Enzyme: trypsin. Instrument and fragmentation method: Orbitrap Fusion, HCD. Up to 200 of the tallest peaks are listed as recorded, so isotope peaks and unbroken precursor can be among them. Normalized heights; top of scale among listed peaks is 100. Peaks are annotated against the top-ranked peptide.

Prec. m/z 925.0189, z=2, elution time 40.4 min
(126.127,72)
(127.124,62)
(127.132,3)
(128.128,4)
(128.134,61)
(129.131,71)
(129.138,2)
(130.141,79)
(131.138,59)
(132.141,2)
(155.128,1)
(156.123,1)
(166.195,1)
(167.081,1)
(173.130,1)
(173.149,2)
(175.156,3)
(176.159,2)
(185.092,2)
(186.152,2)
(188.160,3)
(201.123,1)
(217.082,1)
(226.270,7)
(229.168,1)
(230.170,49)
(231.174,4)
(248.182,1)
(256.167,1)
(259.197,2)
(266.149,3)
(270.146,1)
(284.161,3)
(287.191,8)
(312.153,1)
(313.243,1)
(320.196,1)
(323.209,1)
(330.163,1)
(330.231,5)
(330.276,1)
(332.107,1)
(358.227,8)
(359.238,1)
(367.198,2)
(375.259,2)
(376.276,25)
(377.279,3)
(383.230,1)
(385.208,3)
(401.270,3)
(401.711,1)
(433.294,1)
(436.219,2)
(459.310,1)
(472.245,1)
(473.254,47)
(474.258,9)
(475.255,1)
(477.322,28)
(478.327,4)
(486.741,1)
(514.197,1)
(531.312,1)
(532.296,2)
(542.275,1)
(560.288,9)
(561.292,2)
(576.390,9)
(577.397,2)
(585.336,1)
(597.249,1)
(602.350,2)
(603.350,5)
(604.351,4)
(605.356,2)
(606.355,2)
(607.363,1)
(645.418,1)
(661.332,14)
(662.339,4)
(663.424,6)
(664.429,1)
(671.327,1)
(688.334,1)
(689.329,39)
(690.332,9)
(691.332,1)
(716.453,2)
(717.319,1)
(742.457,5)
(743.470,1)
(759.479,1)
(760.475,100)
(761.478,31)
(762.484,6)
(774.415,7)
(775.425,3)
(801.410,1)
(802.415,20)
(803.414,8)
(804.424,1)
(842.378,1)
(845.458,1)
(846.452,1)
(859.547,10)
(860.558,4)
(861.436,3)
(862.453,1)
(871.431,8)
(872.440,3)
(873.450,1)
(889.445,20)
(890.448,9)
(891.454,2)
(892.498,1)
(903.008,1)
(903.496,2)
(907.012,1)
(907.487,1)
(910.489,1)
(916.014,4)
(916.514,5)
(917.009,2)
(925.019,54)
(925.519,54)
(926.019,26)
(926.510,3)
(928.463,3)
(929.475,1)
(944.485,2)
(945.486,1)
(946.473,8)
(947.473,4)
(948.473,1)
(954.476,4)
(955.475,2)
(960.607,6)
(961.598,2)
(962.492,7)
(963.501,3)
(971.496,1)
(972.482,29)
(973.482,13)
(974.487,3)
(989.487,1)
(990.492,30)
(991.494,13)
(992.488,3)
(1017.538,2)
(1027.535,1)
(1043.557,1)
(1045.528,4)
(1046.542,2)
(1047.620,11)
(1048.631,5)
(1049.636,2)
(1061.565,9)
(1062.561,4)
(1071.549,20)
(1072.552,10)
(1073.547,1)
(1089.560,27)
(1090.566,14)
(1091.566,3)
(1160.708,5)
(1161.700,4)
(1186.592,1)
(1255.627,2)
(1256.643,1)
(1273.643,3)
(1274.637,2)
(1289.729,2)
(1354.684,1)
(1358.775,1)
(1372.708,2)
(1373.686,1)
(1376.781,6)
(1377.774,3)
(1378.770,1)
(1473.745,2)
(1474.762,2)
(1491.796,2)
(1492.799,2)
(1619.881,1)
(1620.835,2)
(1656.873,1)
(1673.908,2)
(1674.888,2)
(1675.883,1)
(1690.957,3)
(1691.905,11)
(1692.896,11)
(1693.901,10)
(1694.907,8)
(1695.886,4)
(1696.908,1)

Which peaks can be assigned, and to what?
376.276 = y1; 477.322 = y2; 576.390 = y3; 663.424 = y4; 760.475 = y5; 859.547 = y6; 1047.620 = y8; 1160.708 = y9; 1289.729 = y10; 1376.781 = y11; 1491.796 = y12; 287.191 = b1; 358.227 = b2; 473.254 = b3; 560.288 = b4; 689.329 = b5; 802.415 = b6; 889.445 = b7; 990.492 = b8; 1089.560 = b9; 1273.643 = b11; 1372.708 = b12; 1473.745 = b13; 459.310 = y2-18; 645.418 = y4-18; 742.457 = y5-18; 1358.775 = y11-18; 1474.762 = y12-17; 542.275 = b4-18; 671.327 = b5-18; 871.431 = b7-18; 972.482 = b8-18; 1071.549 = b9-18; 1255.627 = b11-18; 1354.684 = b12-18; 259.197 = a1; 330.231 = a2; 661.332 = a5; 774.415 = a6; 962.492 = a8; 1061.565 = a9; 916.014 = parent-18(2+); 916.514 = parent-17(2+); 925.019 = parent(2+); 167.081 = internal PS-18; 185.092 = internal PS; 201.123 = internal LS; 217.082 = internal SE; 266.149 = internal VPS-18; 284.161 = internal VPS; 312.153 = internal SEL-18; 330.163 = internal SEL; 332.107 = internal DSE; 383.230 = internal VPSV; 385.208 = internal STVP; 230.170 = whole tag; 126.127 = reporter; 127.124 = reporter; 127.132 = reporter; 128.128 = reporter; 128.134 = reporter; 129.131 = reporter; 129.138 = reporter; 130.141 = reporter; 131.138 = reporter; 132.141 = reporter 13C; 231.174 = whole tag 13C; 377.279 = y1 13C; 474.258 = b3 13C; 478.327 = y2 13C; 561.292 = b4 13C; 577.397 = y3 13C; 662.339 = a5 13C; 664.429 = y4 13C; 690.332 = b5 13C; 691.332 = b5 13C2; 761.478 = y5 13C; 762.484 = y5 13C2; 775.425 = a6 13C; 803.414 = b6 13C; 804.424 = b6 13C2; 872.440 = b7-18 13C; 873.450 = b7-18 13C2; 890.448 = b7 13C; 891.454 = b7 13C2; 917.009 = parent-17(2+) 13C; 925.519 = parent(2+) 13C; 926.019 = parent(2+) 13C2; 963.501 = a8 13C; 973.482 = b8-18 13C; 974.487 = b8-18 13C2; 991.494 = b8 13C; 1048.631 = y8 13C; 1049.636 = y8 13C2; 1062.561 = a9 13C; 1072.552 = b9-18 13C; 1073.547 = b9-18 13C2; 1090.566 = b9 13C; 1091.566 = b9 13C2; 1274.637 = b11 13C; 1377.774 = y11 13C; 1378.770 = y11 13C2; 1492.799 = y12 13C

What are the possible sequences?
(+229.16)-GADSELSTVPSVTK(+229.16)
P(correct): 99%

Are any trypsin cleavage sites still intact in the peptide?
The peptide contains none.

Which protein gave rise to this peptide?
28S rRNA (cytosine(4447)-C(5))-methyltransferase (NOP2, P46087), residues 656 to 669.

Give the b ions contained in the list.
b1, b2, b3, b4, b5, b6, b7, b8, b9, b11, b12 and b13.

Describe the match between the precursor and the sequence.
The calculated m/z is 925.0196, so the error is -0.7 ppm.